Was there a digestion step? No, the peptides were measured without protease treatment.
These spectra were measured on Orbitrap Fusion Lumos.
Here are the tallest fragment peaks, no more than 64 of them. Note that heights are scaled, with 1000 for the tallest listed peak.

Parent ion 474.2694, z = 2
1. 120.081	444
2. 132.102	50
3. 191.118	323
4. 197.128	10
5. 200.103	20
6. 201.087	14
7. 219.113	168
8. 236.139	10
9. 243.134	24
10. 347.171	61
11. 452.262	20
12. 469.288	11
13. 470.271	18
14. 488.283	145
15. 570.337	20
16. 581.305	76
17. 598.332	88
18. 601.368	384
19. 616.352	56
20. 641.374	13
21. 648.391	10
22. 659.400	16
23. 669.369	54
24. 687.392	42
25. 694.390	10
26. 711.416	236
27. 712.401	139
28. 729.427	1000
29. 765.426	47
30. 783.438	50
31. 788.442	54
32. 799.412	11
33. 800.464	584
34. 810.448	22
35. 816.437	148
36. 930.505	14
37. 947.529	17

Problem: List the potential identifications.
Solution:
  FAQIRAEL (secure)

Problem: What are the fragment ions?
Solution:
* 132.102 = y1
* 488.283 = y4
* 601.368 = y5
* 729.427 = y6
* 800.464 = y7
* 219.113 = b2
* 347.171 = b3
* 616.352 = b5
* 687.392 = b6
* 816.437 = b7
* 243.134 = y2-H2O
* 470.271 = y4-H2O
* 711.416 = y6-H2O
* 712.401 = y6-NH3
* 783.438 = y7-NH3
* 799.412 = b7-NH3
* 191.118 = a2
* 659.400 = a6
* 788.442 = a7
* 947.529 = precursor
* 200.103 = internal-AQ
* 201.087 = internal-AE
* 469.288 = internal-AQIR
* 120.081 = F immonium

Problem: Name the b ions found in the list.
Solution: b2, b3, b5, b6 and b7.

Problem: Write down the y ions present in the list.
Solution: y1, y4, y5, y6 and y7.

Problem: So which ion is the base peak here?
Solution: m/z 729.427, ion y6, the last 6 residues (QIRAEL), charge 1+.

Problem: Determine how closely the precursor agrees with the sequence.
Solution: The deviation from the calculated m/z of 474.2691 is +0.7 ppm.